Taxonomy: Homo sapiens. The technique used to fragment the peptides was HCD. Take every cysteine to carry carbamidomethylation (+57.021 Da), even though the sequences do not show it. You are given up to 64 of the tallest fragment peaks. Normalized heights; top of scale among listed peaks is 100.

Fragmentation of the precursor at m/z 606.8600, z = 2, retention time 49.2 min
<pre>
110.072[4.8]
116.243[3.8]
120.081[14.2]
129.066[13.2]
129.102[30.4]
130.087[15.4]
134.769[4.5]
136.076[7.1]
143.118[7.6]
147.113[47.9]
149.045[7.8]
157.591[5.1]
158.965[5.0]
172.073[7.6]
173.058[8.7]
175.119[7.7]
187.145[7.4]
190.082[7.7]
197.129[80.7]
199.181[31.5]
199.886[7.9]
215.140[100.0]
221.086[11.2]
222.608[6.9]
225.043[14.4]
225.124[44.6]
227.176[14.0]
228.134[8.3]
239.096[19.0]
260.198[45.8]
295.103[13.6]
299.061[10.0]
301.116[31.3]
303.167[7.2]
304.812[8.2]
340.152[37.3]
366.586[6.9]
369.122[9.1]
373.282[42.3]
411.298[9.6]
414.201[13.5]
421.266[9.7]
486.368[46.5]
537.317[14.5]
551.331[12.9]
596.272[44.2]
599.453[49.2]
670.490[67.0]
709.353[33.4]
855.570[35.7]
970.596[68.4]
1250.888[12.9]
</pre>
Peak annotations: 147.11 is y1 | 260.20 is y2 | 373.28 is y3 | 486.37 is y4 | 599.45 is y5 | 670.49 is y6 | 855.57 is y8 | 970.60 is y9 | 129.10 is y1-18 | 130.09 is y1-17 | 225.12 is b2-18 | 340.15 is b3-18 | 596.27 is b6-18 | 709.35 is b7-18 | 215.14 is a2 | 173.06 is int DG | 199.18 is int LL-28 | 227.18 is int LL | 301.12 is int DGQ | 411.30 is int ALLL | 414.20 is int IDGQ
Possible identities: {"EIDGQALLLLK": "90%"}
PTMs: none; Theoretical neutral mass: 1211.7125 Da; Error: -5.8 ppm; Backbone bonds with an ion: 8 of 10